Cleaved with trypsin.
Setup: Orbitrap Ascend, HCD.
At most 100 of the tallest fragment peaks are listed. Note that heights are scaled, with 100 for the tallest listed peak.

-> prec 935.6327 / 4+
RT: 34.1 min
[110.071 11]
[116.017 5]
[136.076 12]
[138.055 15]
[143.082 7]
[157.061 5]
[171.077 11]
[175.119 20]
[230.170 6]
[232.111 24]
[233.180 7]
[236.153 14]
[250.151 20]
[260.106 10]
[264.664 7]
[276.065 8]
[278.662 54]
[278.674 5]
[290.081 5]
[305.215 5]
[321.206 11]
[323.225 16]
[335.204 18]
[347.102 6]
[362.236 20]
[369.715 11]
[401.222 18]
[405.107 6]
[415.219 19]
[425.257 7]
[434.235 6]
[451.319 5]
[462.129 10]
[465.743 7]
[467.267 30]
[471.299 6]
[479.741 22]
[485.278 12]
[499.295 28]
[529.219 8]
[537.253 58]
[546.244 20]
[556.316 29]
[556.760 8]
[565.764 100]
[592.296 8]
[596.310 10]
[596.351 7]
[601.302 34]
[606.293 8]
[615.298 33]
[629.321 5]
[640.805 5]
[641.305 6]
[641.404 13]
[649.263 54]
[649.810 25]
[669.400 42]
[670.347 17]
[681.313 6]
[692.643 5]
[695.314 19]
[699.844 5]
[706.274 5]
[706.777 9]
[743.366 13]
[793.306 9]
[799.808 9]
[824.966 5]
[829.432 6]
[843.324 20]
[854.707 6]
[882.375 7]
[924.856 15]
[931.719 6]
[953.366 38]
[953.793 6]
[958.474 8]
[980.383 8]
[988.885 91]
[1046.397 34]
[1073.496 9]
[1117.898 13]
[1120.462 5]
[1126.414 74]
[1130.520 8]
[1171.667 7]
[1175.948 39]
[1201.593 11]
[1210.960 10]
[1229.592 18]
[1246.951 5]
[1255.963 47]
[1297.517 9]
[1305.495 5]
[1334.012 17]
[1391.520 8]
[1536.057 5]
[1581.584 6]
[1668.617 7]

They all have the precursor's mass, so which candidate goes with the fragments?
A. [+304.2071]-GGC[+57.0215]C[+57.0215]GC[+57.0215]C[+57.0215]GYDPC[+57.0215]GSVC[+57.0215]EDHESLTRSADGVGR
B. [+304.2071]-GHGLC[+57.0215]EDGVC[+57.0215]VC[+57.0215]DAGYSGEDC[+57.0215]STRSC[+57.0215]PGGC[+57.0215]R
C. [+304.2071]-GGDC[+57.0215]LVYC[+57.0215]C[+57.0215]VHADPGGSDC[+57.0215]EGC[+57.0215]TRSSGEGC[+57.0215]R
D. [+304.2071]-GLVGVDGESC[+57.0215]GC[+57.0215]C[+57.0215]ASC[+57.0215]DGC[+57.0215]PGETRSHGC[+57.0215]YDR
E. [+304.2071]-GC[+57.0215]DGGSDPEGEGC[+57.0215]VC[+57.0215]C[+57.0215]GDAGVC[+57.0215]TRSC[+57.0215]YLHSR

[+304.2071]-GHGLC[+57.0215]EDGVC[+57.0215]VC[+57.0215]DAGYSGEDC[+57.0215]STRSC[+57.0215]PGGC[+57.0215]R, candidate B. A count of matched b and y ions gives 3 for A, 39 for B, 5 for C, 2 for D and 2 for E.

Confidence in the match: almost certain, 99%
What each peak is:
| m/z | ion |
|---|---|
| 110.071 | immonium H |
| 136.076 | immonium Y |
| 175.119 | y1 |
| 232.111 | internal-VC[+57.0215]-CO |
| 250.151 | b2++ |
| 260.106 | internal-VC[+57.0215] |
| 276.065 | internal-C[+57.0215]D |
| 278.662 | b3++ |
| 290.081 | internal-C[+57.0215]E |
| 305.215 | cleaved tag |
| 335.204 | b4++ |
| 347.102 | internal-C[+57.0215]DA |
| 362.236 | b1 |
| 405.107 | internal-C[+57.0215]ED |
| 415.219 | b5++ |
| 462.129 | internal-C[+57.0215]EDG |
| 471.299 | a2 |
| 479.741 | b6++ |
| 499.295 | b2 |
| 529.219 | y5-NH3 |
| 537.253 | b7++ |
| 546.244 | y5 |
| 556.316 | b3 |
| 556.760 | b8-H2O++ |
| 565.764 | b8++ |
| 606.293 | b9-H2O++ |
| 615.298 | b9++ |
| 641.404 | a4 |
| 649.263 | y11++ |
| 669.400 | b4 |
| 695.314 | b10++ |
| 706.274 | y6 |
| 706.777 | y12++ |
| 793.306 | y7 |
| 799.808 | y14++ |
| 829.432 | b5 |
| 843.324 | y15++ |
| 882.375 | b13++ |
| 924.856 | y16++ |
| 953.366 | y17++ |
| 958.474 | b6 |
| 988.885 | y18++ |
| 1046.397 | y19++ |
| 1073.496 | b7 |
| 1117.898 | y20-NH3++ |
| 1120.462 | y10-NH3 |
| 1126.414 | y20++ |
| 1130.520 | b8 |
| 1175.948 | y21++ |
| 1201.593 | a9 |
| 1229.592 | b9 |
| 1246.951 | y22-H2O++ |
| 1255.963 | y22++ |
| 1297.517 | y11 |
| 1305.495 | y23++ |
| 1334.012 | y24++ |
| 1391.520 | y25++ |
| 1536.057 | y27++ |
| 1581.584 | y14-NH3 |
| 1668.617 | y15-NH3 |